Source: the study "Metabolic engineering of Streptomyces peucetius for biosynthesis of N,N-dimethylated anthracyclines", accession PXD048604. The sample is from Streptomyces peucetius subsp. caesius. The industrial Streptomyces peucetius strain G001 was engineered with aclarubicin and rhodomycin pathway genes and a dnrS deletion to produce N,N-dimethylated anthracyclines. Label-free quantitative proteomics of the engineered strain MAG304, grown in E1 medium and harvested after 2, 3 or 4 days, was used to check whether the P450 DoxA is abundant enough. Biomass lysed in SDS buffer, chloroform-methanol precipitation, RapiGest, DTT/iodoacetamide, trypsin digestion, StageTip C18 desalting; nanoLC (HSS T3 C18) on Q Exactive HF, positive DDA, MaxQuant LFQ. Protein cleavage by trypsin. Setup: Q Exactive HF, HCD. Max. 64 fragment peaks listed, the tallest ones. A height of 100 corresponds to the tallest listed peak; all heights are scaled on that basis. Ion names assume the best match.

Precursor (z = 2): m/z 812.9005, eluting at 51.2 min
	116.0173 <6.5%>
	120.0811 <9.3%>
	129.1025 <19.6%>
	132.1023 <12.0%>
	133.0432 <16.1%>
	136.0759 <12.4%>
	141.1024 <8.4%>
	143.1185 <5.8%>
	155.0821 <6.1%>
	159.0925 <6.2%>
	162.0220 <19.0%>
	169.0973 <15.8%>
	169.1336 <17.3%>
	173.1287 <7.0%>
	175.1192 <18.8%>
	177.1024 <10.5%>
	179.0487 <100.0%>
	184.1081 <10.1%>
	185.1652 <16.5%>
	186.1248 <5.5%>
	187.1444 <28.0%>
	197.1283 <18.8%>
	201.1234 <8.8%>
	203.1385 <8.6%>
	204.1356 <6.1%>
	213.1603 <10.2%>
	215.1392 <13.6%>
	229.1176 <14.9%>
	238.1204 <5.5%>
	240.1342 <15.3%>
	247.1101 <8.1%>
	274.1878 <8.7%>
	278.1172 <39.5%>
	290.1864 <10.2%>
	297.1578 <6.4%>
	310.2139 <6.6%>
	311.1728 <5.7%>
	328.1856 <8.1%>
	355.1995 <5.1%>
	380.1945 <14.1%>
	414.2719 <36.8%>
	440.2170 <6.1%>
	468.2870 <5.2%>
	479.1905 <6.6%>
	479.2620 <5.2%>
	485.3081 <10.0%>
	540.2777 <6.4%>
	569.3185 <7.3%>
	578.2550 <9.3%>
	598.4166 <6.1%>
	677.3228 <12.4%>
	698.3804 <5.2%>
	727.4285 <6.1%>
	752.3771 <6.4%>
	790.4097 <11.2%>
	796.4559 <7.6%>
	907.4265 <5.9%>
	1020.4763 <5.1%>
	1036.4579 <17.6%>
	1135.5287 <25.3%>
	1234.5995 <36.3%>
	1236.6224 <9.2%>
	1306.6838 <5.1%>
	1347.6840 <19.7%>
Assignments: [(133.04, "immonium C(cam)"), (179.05, "y1"), (187.14, "a2"), (197.13, "b2-H2O"), (215.14, "b2"), (278.12, "y2"), (328.19, "internal EVV"), (479.19, "internal PDHE"), (578.26, "internal PDHEV"), (677.32, "internal PDHEVV"), (1036.46, "b9"), (1135.53, "b10"), (1234.60, "b11"), (1347.68, "b12")]
Match: TLDDLPDHEVVLVC(cam) (confidence 0.99)
Theoretical neutral mass: 1623.7814 Da | Matched intensity: 42% | Cleavages seen: 6 of 13 | Protein: Ribonuclease J (rnj, A0ABY6IG02) | Species: Streptomyces peucetius | Precursor neutral mass: 1623.786 Da | Termini: one end was not made by the enzyme